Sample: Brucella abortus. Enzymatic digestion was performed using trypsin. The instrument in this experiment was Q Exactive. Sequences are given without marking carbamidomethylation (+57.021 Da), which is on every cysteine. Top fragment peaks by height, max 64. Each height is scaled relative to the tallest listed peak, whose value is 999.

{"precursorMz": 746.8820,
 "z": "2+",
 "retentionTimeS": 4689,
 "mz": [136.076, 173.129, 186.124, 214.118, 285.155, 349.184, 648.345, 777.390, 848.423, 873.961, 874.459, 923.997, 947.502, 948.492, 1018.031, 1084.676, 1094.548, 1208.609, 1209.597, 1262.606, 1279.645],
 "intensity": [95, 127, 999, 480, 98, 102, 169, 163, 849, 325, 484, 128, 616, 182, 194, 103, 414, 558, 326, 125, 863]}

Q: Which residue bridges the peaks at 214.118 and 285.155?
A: For a gap of 71.037, the match is alanine (A), with residue mass 71.037.

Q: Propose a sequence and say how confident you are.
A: NVANFVAEWLSSR (confident, 99%)

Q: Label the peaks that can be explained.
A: 186.124 (a2), 214.118 (b2), 285.155 (b3), 349.184 (y3), 648.345 (y5), 777.390 (y6), 848.423 (y7), 947.502 (y8), 1094.548 (y9), 1208.609 (y10), 1262.606 (y11-NH3), 1279.645 (y11)

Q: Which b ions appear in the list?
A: b2 and b3.

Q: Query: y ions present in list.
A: y3, y5, y6, y7, y8, y9, y10 and y11.